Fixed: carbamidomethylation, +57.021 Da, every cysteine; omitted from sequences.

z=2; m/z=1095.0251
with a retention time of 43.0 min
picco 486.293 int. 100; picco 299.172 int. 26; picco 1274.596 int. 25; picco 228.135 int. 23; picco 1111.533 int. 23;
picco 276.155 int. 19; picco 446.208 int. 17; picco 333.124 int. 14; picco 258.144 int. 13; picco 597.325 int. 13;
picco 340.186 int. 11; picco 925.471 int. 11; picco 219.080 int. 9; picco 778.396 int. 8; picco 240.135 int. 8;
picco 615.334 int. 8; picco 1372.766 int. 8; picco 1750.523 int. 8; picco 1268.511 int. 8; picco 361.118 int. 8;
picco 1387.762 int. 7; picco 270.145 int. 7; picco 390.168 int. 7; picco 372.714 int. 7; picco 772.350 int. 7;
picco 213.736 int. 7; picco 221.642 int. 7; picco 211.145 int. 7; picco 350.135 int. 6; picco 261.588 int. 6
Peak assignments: 211.145 -> int. PL | 219.080 -> int. AM(ox) | 228.135 -> b2+ | 258.144 -> y2-H2O+ | 276.155 -> y2+ | 299.172 -> b3+ | 333.124 -> int. NAM(ox) | 340.186 -> int. EPL | 350.135 -> int. YGE | 390.168 -> int. M(ox)IE | 446.208 -> b4+ | 486.293 -> y4+ | 597.325 -> y5-H2O+ | 615.334 -> y5+ | 778.396 -> y6+ | 925.471 -> y7+ | 1111.533 -> y9+ | 1274.596 -> y10+
ID: INAM(ox)IENIYGEFYEPLEK
Posterior probability: 0.99
Not ruled out: none close
Modified residues: oxidation on M4; Molecular formula: C100H149N21O32S; Theoretical neutral mass: 2188.0398 Da; Share of listed intensity explained: 80%; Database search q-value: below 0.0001; Source protein: Dipeptidyl-peptidase (Fjoh_0416, A5FMW8); Location: 429-446; Measured neutral mass: 2188.036 Da

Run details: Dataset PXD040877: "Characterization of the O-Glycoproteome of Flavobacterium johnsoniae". Organism: Flavobacterium johnsoniae UW101. Experimental condition: strain: UW101; extract: SDS-PAGE gel bands, trypsin digest. Proteolytic enzyme: trypsin. These spectra were measured on Orbitrap Fusion Lumos.